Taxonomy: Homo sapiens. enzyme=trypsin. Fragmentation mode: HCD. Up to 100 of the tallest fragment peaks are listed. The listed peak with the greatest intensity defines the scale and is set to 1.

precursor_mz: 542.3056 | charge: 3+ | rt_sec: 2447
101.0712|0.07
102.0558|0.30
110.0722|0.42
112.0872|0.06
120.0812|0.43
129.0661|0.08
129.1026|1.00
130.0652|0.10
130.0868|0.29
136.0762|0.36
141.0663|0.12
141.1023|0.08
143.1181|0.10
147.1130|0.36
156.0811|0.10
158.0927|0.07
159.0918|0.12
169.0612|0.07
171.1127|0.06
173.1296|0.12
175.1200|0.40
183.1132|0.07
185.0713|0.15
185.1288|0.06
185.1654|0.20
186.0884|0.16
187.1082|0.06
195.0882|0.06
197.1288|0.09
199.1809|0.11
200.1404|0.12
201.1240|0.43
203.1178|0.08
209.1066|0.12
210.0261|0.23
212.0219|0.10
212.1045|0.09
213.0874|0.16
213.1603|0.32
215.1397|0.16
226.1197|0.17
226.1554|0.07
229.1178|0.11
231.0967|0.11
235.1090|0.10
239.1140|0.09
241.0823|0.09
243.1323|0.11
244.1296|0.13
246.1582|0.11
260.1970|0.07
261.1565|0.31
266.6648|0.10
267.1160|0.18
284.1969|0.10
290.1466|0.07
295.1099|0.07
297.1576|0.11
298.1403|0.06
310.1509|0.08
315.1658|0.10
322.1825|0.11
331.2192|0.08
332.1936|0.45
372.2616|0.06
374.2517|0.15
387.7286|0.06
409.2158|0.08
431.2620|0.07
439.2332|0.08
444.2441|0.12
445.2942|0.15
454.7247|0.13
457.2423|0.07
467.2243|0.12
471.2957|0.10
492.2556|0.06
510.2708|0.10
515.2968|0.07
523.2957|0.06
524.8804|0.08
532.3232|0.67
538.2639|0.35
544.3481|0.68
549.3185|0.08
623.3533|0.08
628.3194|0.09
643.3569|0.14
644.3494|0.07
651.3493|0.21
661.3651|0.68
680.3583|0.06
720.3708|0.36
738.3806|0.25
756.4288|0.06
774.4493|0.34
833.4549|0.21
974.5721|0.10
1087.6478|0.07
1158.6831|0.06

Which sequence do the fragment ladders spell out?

The neutral mass is 1623.895 Da for the 3+ precursor at m/z 542.3056.

y fragments, read from the C-terminus, starting with one water and one proton (19.018):
y1 175.1200: +156.1022 = R
y2 246.1582: +71.0382 = A
y3 374.2517: +128.0935 = K
y4 445.2942: +71.0425 = A
y5 532.3232: +87.0290 = S
y6 661.3651: +129.0419 = E
y7 774.4493: +113.0842 = L/I
y9 974.5721: +200.1228 = a gap, perhaps L/I + S, or T + V
y10 1087.6478: +113.0757 = L/I
y11 1158.6831: +71.0353 = A
Difference between MH+ and the last y ion: 466.22 = a gap that this step does not resolve

b series, reading in from the N-terminus, initial value a proton (1.007):
b2 229.1178: +228.1105 = a gap, perhaps D + L/I, or E + V, or M + P
b4 467.2243: +238.1065 = a gap, perhaps H + T
b5 538.2639: +71.0396 = A
b6 651.3493: +113.0854 = L/I
b7 738.3806: +87.0313 = S

Given the precursor mass, the b ion at 738.3806 and the y ion at 774.4493 break bonds that are 113.08 apart: L/I

Partial sequence: <gap 228.1105><gap 238.1065>ALSLLESAKAR. L = Leu or Ile.

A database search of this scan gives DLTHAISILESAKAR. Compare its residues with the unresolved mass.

228.1105 = DL (calculated 228.111)
238.1065 = TH (calculated 238.107)
Calculated mass 1623.894 Da; observed 1623.895 Da.

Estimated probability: 99%
Fragment ions: 175.1200 is y1 +R, 246.1582 is y2 +A, 374.2517 is y3 +K, 445.2942 is y4 +A, 532.3232 is y5 +S, 266.6648 is y5^2, 661.3651 is y6 +E, 774.4493 is y7 +L, 387.7286 is y7^2, 974.5721 is y9 +SI, 1087.6478 is y10 +I, 1158.6831 is y11 +A, 229.1178 is b2 +DL, 467.2243 is b4 +TH, 538.2639 is b5 +A, 651.3493 is b6 +I, 738.3806 is b7 +S, 158.0927 is y1-17, 515.2968 is y5-17, 643.3569 is y6-18, 322.1825 is y6-18^2, 756.4288 is y7-18, 720.3708 is b7-18, 833.4549 is b8-18, 201.1240 is a2, 439.2332 is a4, 510.2708 is a5, 623.3533 is a6, 310.1509 is int THA, 102.0558 is immonium E, 110.0722 is immonium H, 112.0872 is immonium R-17